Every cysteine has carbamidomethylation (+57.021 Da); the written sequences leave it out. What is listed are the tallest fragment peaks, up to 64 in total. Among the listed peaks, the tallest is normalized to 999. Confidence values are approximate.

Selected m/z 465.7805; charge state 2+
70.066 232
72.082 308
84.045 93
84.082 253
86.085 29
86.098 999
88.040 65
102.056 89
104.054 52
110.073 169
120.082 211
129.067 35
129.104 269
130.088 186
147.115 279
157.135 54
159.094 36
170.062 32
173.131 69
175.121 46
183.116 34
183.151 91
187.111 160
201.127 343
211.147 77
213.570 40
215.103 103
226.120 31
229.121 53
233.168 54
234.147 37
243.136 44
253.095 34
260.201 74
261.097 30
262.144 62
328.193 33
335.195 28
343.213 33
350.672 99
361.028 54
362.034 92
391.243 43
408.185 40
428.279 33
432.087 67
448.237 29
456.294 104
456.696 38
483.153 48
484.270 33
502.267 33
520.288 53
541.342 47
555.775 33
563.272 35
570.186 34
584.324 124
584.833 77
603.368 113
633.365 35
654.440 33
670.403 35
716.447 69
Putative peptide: DVLFIAPR
How sure: tentative
Other possibilities: none
Measured neutral mass: 929.546 Da
Explained peaks:
70.066: P immonium
72.082: V immonium
86.098: L/I immonium
88.040: a1
120.082: F immonium
175.121: y1
187.111: a2
215.103: b2
328.193: b3
343.213: y3
456.294: y4
603.368: y5
716.447: y6

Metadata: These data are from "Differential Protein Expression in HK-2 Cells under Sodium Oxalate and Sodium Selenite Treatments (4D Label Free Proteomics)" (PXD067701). The specimen is from Homo sapiens. Conditions of this sample: strain: HK-2; material: cells; treatment: sodium oxalate. Digestion protease: trypsin. Mass spectrometer Q Exactive, fragmentation HCD.